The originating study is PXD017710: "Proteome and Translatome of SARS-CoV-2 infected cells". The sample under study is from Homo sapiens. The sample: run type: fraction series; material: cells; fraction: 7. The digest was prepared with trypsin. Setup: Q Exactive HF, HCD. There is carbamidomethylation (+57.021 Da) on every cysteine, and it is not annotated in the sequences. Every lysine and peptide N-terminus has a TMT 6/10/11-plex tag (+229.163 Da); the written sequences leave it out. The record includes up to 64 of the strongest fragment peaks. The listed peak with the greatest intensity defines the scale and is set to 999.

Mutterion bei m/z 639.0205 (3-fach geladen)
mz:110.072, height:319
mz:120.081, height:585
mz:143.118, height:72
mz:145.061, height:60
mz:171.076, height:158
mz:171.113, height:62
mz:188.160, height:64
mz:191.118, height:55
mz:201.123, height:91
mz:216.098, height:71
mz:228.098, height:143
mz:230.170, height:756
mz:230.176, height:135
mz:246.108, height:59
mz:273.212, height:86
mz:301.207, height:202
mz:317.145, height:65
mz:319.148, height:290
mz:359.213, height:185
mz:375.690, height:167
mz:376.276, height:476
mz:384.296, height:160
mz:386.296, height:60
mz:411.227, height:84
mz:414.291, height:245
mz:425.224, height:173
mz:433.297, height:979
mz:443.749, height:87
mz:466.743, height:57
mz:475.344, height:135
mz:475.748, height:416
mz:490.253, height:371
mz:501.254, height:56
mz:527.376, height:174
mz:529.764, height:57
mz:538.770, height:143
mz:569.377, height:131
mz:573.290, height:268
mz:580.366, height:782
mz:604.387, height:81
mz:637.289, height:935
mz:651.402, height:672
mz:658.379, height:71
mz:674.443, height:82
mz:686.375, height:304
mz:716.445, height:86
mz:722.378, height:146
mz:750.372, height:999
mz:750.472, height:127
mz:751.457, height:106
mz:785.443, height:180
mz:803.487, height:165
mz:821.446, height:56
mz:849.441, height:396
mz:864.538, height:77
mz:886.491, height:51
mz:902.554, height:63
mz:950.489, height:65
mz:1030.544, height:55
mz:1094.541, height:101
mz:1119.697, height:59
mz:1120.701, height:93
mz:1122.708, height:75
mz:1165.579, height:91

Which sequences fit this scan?
1. EMM(+15.99)LVTSGAVAFGK [very strong]

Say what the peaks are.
{"immonium F": 120.081, "internal-AV-CO": 143.118, "internal-SG": 145.061, "internal-AV": 171.113, "internal-VT": 201.123, "internal-SGA": 216.098, "internal-TSG-H2O": 228.098, "cleaved tag": 230.170, "internal-TSG": 246.108, "internal-TSGA": 317.145, "b_1": 359.213, "y_1": 376.276, "y_2": 433.297, "b_2": 490.253, "b_3-CH4SO": 573.290, "y_3": 580.366, "b_3": 637.289, "y_4": 651.402, "b_4-CH4SO": 686.375, "a_4": 722.378, "b_4": 750.372, "y_5": 750.472, "b_5-CH4SO": 785.443, "a_5": 821.446, "b_5": 849.441, "b_6-CH4SO": 886.491, "b_6": 950.489, "b_8-CH4SO": 1030.544, "b_8": 1094.541, "b_9": 1165.579}
Probably co-isolated: ALLFEVK/2 at m/z 639.42, with b_2 414.291, y_2 475.344, b_3 527.376, y_3 604.387, b_4 674.443, y_4 751.457, b_5 803.487, y_5 864.538, b_6 902.554